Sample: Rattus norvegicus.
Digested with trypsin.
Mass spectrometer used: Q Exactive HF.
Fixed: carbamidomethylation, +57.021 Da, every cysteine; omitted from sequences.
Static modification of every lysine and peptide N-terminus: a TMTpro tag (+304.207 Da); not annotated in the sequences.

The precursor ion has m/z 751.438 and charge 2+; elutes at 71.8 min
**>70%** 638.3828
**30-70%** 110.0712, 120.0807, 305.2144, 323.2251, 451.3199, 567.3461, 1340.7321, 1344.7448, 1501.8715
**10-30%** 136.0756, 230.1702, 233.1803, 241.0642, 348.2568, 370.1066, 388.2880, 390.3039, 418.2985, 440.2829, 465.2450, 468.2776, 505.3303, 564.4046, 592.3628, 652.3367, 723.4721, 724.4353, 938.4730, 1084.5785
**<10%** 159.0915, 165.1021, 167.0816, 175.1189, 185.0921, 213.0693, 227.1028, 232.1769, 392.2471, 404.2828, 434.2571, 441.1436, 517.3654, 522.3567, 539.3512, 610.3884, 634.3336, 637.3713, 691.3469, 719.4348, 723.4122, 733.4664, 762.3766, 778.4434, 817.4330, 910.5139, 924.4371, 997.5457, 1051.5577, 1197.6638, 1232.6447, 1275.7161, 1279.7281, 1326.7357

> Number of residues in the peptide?
Residue count: 7.

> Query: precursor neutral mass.
1500.861 Da [(m/z − 1.00728) × 2].

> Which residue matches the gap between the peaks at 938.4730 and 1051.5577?
The gap comes to 113.0847. The residue that fits is leucine or isoleucine (L/I), residue mass 113.0841.

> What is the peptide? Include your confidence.
LSSWCLK
Confidence: 99%

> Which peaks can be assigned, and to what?
159.0915 is immonium W, 305.2144 is whole tag, 390.3039 is a1, 418.2985 is b1, 451.3199 is y1, 505.3303 is b2, 564.4046 is y2, 592.3628 is b3, 724.4353 is y3, 778.4434 is b4, 910.5139 is y4, 938.4730 is b5, 997.5457 is y5, 1051.5577 is b6, 1084.5785 is y6, 1501.8715 is p

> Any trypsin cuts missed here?
None.